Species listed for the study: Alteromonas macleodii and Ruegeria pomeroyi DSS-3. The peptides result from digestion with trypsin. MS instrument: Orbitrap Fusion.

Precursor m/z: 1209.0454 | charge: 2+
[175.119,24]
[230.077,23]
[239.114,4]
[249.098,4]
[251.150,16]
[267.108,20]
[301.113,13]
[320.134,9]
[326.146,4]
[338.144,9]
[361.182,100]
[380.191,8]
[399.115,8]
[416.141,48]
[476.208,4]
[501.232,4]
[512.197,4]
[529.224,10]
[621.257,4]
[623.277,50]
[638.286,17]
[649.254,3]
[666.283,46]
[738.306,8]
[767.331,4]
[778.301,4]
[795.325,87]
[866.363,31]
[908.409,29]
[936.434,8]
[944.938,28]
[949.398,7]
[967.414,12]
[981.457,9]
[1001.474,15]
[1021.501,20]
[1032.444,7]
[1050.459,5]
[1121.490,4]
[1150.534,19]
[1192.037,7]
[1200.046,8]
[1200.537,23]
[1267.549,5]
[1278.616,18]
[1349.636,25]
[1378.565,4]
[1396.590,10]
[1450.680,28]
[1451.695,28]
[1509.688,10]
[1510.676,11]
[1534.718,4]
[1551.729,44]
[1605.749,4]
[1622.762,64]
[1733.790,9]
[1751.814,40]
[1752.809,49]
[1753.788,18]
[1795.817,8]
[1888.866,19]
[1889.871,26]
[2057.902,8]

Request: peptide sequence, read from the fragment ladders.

The neutral mass calculated from the precursor m/z 1209.0454 and charge 2+ is 2416.076 Da.

y ions read from the C-terminal end; the starting point is water plus a proton (19.018):
y1 175.119: +156.101 = R
y 361.182: +186.063 = possibly W, or A + D, or E + G
y 476.208: +115.026 = D
y 623.277: +147.069 = F
y 738.306: +115.029 = D
y 908.409: +170.103 = possibly A + V, or G + L/I
y 1021.501: +113.092 = L/I
y 1150.534: +129.033 = E
y 1349.636: +199.102 = possibly A + Q
y 1450.680: +101.044 = T
y 1551.729: +101.049 = T
y 1751.814: +200.085 = possibly A + E
y 1888.866: +137.052 = H
Last y ion to whole peptide (MH+): 528.22 = a gap, not read here

Starting from a proton (1.007), the b series reads from the N-terminus:
b2 230.077: +229.070 = possibly D + N
b3 301.113: +71.036 = A
b4 416.141: +115.028 = D
b5 529.224: +113.083 = L/I
b6 666.283: +137.059 = H
b7 795.325: +129.042 = E
b8 866.363: +71.038 = A
b9 967.414: +101.051 = T
b 1267.549: +300.135 = possibly H + Y, or N + W
b 1396.590: +129.041 = E
b 1509.688: +113.098 = L/I
b 1622.762: +113.074 = L/I

Given the precursor mass, the b ion at 1622.762 and the y ion at 738.306 break bonds that are 57.02 apart: G

Result: [229.070]ADLHEATT[199.102]ELLGDFD[186.063]R, incomplete where a mass is shown. L stands for leucine or isoleucine, which have the same mass.

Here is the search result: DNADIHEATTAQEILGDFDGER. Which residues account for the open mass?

DN weighs 229.070, for the gap of 229.070.
AQ weighs 199.096, for the gap of 199.102.
GE weighs 186.064, for the gap of 186.063.
Whole peptide: calculated 2416.078 Da, measured 2416.076.

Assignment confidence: secure
Ions assigned: 175.119 is y1, 230.077 is b2, 239.114 is internal HE-CO, 249.098 is internal HE-H2O, 251.150 is internal IH, 267.108 is internal HE, 301.113 is b3, 320.134 is internal HEA-H2O, 338.144 is internal HEA, 361.182 is y3, 380.191 is internal IHE, 399.115 is b4-NH3, 416.141 is b4, 476.208 is y4, 501.232 is a5, 512.197 is b5-NH3, 529.224 is b5, 623.277 is y5, 638.286 is a6, 649.254 is b6-NH3, 666.283 is b6, 738.306 is y6, 767.331 is a7, 778.301 is b7-NH3, 795.325 is b7, 866.363 is b8, 908.409 is y8, 944.938 is y17^2, 949.398 is b9-H2O, 967.414 is b9, 1001.474 is y18^2, 1021.501 is y9, 1050.459 is b10-H2O, 1121.490 is b11-H2O, 1150.534 is y10, 1200.046 is p-H2O^2, 1200.537 is p-NH3^2, 1267.549 is b12, 1349.636 is y12, 1396.590 is b13, 1450.680 is y13, 1451.695 is y13+i, 1509.688 is b14, 1534.718 is y14-NH3, 1551.729 is y14, 1605.749 is b15-NH3, 1622.762 is b15, 1733.790 is y16-H2O, 1751.814 is y16, 1752.809 is y16+i, 1888.866 is y17, 1889.871 is y17+i